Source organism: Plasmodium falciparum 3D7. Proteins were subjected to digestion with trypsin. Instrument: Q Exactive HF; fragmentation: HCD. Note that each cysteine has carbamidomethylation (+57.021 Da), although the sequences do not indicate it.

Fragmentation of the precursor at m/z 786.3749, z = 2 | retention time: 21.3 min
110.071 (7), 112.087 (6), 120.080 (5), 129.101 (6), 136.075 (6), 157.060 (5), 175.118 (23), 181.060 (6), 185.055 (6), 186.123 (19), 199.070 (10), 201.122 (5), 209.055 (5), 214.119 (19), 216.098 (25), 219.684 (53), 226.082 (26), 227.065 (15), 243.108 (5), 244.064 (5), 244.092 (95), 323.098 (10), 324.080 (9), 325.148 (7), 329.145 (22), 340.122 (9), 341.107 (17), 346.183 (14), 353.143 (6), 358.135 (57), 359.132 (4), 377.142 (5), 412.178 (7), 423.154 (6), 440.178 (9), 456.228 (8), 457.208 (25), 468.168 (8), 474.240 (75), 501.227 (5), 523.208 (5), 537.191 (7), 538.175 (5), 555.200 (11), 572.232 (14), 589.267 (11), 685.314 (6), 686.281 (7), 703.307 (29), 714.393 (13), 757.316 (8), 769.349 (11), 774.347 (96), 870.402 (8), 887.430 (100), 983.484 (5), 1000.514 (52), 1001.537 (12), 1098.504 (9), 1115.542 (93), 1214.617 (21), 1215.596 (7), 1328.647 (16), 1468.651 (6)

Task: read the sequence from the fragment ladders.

Precursor at m/z 786.3749 and 2+, hence neutral mass 1570.735 Da.

The y series is read from the C-terminus and starts from water plus a proton (19.018):
y1 175.118: +156.100 = R
y3 346.183: +171.065 = a gap that could be G + N
y4 474.240: +128.057 = Q
y5 589.267: +115.027 = D
y6 703.307: +114.040 = N
y7 774.347: +71.040 = A
y8 887.430: +113.083 = L/I
y9 1000.514: +113.084 = L/I
y10 1115.542: +115.028 = D
y11 1214.617: +99.075 = V
y12 1328.647: +114.030 = N
Between the last y ion and the whole peptide (MH+): 243.10 = a gap that could be D + Q, or E + N, or G + W

The b series goes from the N-terminus, and its starting value is a proton (1.007):
b2 244.092: +243.085 = a gap that could be D + Q, or E + N, or G + W
b3 358.135: +114.043 = N
b4 457.208: +99.073 = V
b5 572.232: +115.024 = D
b6 685.314: +113.082 = L/I
b ion 983.484: +298.170 = a stretch of undetermined residues
b ion 1098.504: +115.020 = D

From these steps alone: (243.085 Da)NVDLLANDQ(171.065 Da)R. L stands for leucine or isoleucine, which have the same mass.

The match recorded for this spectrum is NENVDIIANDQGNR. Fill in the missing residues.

243.085: NE, 243.086 by calculation
171.065: GN, 171.064 by calculation
Calculated mass 1570.734 Da; observed 1570.735 Da.

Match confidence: 0.99
Matched peaks:
ion	m/z
Imm-R-NH3	112.087
y1	175.118
NV-CO internal	186.123
NV internal	214.119
a2	216.098
b2-H2O	226.082
b2-NH3	227.065
b2	244.092
NVD internal	329.145
b3-H2O	340.122
b3-NH3	341.107
y3	346.183
b3	358.135
b4-NH3	440.178
y4-H2O	456.228
b4	457.208
y4	474.240
b5-NH3	555.200
b5	572.232
y5	589.267
b6	685.314
y6-NH3	686.281
y6	703.307
y7-NH3	757.316
y7	774.347
y8-NH3	870.402
y8	887.430
b9	983.484
y9	1000.514
b10	1098.504
y10	1115.542
y11	1214.617
y12	1328.647